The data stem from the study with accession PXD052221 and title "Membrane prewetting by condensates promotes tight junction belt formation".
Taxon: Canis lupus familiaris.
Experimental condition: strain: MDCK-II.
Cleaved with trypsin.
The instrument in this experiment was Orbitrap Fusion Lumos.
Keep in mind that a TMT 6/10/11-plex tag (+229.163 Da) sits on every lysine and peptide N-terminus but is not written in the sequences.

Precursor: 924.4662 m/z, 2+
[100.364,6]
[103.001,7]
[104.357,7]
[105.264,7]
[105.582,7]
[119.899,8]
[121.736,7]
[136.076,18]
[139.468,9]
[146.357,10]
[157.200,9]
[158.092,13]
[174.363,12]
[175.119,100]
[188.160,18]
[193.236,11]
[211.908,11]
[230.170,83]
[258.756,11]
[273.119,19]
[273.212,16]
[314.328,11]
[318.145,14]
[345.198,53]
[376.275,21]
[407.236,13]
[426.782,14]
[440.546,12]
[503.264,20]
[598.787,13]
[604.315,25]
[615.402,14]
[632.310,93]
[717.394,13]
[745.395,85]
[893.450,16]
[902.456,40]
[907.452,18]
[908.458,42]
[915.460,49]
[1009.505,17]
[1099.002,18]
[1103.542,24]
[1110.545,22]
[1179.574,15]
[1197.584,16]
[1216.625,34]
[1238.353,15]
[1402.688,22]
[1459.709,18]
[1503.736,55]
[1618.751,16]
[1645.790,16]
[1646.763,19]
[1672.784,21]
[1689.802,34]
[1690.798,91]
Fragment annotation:
m/z 175.119: y1 +R
m/z 1103.542: y9
m/z 1216.625: y10 +I
m/z 1402.688: y12 +GE
m/z 1503.736: y13 +T
m/z 345.198: b1 +D
m/z 503.264: b3 +TG
m/z 632.310: b4 +E
m/z 745.395: b5 +I
m/z 908.458: b6 +Y
m/z 1009.505: b7 +T
m/z 1110.545: b8 +T
m/z 1197.584: b9 +S
m/z 158.092: y1-NH3
m/z 273.119: y2-NH3
m/z 1179.574: b9-H2O
m/z 604.315: a4
m/z 915.460: parent-H2O 2+
m/z 136.076: Imm-Y
m/z 230.170: tag ion
Leading candidate: DTGEIYTTSFTLDR
Reliability: 99%
Calculated mass: 1846.9152 Da | Mass error: +1.5 ppm | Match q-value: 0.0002 | Source protein: Desmoglein 3 (DSG2, A0A8C0SFV3) | Protein positions: 214-227 | Taxon: Canis lupus | Observed mass: 1846.918 Da